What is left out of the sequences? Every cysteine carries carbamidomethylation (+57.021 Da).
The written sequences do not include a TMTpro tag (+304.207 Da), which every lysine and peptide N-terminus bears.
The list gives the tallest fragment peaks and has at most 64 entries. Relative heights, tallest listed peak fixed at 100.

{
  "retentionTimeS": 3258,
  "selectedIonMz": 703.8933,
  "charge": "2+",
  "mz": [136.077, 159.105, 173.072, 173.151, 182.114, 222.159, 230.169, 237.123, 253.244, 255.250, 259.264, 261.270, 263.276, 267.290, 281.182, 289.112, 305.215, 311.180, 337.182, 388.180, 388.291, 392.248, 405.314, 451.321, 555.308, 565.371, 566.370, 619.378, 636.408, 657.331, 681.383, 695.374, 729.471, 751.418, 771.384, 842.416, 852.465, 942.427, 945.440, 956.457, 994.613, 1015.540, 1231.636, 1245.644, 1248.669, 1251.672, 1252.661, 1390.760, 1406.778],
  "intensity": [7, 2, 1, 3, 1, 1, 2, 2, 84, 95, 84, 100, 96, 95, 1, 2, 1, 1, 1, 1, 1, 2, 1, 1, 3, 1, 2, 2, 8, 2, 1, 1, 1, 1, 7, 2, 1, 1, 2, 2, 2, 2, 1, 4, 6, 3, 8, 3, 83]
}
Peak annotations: imm Y 136.077, whole tag 305.215, b1 392.248, y1 451.321, b2 555.308, y2 565.371, y3-NH3 619.378, y3 636.408, p-NH3(2+) 695.374, y4 751.418, b4 771.384, b5 842.416, y5 852.465, b6 956.457, y6 1015.540, p 1406.778
Ranked matches:
  SYTDANK (prob. 0.90)
Calculated monoisotopic mass: 1405.7698 Da
Error: +1.6 ppm
Share of listed intensity explained: 17%
Bond coverage: 6 of 6
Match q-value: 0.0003
Precursor neutral mass: 1405.772 Da
Cleavage: one end was not made by the enzyme
Order not shown by the fragments: none

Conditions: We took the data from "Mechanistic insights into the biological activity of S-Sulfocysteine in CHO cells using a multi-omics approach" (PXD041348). This one is from Cricetulus griseus. Sample conditions: run type: fraction series; strain: CHO-K1 GS; material: cells; extract: tryptic peptides, high pH reversed-phase fraction; fraction: fraction 2. Digestion of the proteins employed trypsin. Acquired on timsTOF Pro.